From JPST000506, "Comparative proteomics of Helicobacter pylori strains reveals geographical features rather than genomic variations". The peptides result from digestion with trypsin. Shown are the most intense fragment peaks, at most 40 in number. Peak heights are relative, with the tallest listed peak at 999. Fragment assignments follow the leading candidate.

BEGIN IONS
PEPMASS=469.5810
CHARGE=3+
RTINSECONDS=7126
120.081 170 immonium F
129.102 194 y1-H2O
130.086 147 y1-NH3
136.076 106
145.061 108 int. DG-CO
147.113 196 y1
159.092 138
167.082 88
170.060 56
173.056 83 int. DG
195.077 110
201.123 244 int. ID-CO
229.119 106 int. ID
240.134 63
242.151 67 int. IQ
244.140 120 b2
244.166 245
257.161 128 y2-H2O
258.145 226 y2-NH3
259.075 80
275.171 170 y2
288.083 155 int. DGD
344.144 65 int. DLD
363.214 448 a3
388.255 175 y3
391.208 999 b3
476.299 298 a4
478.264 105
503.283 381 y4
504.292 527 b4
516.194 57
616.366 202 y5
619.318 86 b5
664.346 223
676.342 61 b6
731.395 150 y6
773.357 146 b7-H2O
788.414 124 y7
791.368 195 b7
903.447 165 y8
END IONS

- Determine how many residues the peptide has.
  A total of 12 residues.

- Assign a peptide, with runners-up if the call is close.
  RSFIDGDLDIQK
Match confidence: 99%

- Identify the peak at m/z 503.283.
  For m/z 503.283, the assignment is y4: the last 4 residues (DIQK), charge 1+.

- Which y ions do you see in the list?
  y1, y2, y3, y4, y5, y6, y7 and y8.

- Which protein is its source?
  Uncharacterized protein (BCM300_01111, A0A238GWC6, Helicobacter pylori), residues 29 to 40; the same sequence is also encoded elsewhere (other genes: 14).